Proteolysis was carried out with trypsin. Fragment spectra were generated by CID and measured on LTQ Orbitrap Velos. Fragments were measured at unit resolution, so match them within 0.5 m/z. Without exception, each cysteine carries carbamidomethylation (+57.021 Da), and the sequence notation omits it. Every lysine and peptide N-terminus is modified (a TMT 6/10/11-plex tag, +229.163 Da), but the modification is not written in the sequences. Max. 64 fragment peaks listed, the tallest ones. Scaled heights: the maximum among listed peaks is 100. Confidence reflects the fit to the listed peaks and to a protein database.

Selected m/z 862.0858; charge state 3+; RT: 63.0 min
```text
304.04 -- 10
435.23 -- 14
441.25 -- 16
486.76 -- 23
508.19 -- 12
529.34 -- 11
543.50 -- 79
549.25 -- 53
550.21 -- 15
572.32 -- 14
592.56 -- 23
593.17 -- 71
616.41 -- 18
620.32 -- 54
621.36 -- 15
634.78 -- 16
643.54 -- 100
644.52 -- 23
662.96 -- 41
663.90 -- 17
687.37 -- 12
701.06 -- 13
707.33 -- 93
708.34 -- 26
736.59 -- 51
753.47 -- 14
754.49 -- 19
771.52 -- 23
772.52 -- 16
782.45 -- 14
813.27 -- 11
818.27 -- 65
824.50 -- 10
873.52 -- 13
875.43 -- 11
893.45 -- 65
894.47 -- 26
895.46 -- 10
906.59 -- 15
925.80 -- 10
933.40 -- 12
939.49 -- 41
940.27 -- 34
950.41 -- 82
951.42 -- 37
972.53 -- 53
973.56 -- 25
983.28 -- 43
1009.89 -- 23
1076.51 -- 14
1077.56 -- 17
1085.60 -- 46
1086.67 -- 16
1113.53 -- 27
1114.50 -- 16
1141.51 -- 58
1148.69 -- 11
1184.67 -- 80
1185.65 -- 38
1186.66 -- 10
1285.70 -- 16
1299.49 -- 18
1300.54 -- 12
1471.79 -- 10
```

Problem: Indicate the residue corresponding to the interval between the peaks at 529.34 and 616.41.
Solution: The gap amounts to 87.07; the matching residue is serine (S) at residue mass 87.03.

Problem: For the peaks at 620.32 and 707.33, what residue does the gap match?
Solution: The residue mass of serine (S) is 87.03, which matches the gap of 87.01.

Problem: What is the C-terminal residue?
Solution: R, that is, arginine.

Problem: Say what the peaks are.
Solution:
y2+: 304.04
y3+: 435.23
b3+: 529.34
b8++: 543.50
y4+: 549.25
y4+ isotope: 550.21
b4+: 616.41
y5+: 620.32
y5+ isotope: 621.36
b10++: 643.54
b11-H2O++: 662.96
y12++: 701.06
y6+: 707.33
y6+ isotope: 708.34
b12++: 736.59
b13++: 818.27
b6+: 873.52
y7-H2O+: 875.43
y7+: 893.45
y7+ isotope: 894.47
y8-NH3+: 933.40
b15++: 939.49
y8+: 950.41
y8+ isotope: 951.42
b7+: 972.53
b7+ isotope: 973.56
b16++: 983.28
b8+: 1085.60
b8+ isotope: 1086.67
y9+: 1113.53
y9+ isotope: 1114.50
b19++: 1141.51
b9+: 1184.67
b9+ isotope: 1185.65
b10+: 1285.70
y11+: 1299.49
y11+ isotope: 1300.54
b12+: 1471.79

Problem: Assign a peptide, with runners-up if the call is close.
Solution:
1. LADSPCVLVTGEYGWSANMER, probability 99%